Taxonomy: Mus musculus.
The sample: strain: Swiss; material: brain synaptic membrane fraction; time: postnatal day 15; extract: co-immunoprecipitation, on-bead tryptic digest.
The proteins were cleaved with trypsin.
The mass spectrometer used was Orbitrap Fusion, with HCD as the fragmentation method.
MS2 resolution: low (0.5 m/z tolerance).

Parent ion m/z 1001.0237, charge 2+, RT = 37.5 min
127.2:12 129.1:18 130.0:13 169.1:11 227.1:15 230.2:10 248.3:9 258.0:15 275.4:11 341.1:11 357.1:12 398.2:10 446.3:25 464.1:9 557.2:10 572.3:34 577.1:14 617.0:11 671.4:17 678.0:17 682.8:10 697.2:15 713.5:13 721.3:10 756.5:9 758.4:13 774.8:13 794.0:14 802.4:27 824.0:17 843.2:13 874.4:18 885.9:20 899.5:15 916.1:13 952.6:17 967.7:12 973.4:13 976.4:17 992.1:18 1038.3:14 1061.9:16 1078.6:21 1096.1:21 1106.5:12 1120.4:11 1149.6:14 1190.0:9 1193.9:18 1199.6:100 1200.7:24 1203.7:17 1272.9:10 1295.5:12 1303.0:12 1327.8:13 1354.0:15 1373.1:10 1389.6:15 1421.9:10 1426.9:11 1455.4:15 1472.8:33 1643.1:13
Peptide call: TEKGLSSVPEVAEVEPTTK
Confidence: secure, 99%
Chemical formula: C86H145N21O33
Calculated monoisotopic mass: 2000.0314 Da
Cleavages seen: 8 of 18
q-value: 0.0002
Protein: Microtubule-associated protein 2 (Map2, P20357)
Location: 1017-1035
Organism: Mus musculus
Neutral mass: 2000.033 Da
Fragment annotation: y11 (1199.6), y14 (1472.8), b8 (802.4), y4 (446.3), y11 iso1 (1200.7), y17 2+ (885.9), y1-H2O (129.1), y8 (874.4), prec-H2O 2+ (992.1), b9 (899.5), y9 (973.4), b13 (1327.8), b3-H2O (341.1), b4-H2O (398.2)